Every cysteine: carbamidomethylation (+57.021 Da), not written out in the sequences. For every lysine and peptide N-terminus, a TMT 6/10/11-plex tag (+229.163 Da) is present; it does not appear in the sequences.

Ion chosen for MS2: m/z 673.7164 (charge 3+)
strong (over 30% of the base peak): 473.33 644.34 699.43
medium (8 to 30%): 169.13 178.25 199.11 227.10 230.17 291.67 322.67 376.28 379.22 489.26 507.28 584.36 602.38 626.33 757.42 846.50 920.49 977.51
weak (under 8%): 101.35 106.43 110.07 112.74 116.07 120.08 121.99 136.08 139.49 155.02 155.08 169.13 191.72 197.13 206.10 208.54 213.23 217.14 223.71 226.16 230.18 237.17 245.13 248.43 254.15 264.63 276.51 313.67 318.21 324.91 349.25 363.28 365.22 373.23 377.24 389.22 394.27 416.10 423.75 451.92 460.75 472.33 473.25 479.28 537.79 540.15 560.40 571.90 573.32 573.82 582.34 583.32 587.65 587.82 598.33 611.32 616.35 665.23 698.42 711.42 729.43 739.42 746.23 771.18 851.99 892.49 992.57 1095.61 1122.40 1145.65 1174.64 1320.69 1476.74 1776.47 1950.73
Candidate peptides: none found

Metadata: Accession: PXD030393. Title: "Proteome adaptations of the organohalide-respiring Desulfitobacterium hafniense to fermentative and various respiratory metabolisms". The sample comes from Desulfitobacterium hafniense DCB-2. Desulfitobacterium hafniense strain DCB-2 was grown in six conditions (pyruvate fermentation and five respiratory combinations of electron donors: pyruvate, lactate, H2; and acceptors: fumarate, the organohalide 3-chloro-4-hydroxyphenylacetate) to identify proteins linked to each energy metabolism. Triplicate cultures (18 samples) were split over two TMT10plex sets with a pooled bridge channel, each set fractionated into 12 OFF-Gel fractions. The protease used was trypsin. Spectra from Orbitrap Fusion Lumos, fragmentation method HCD.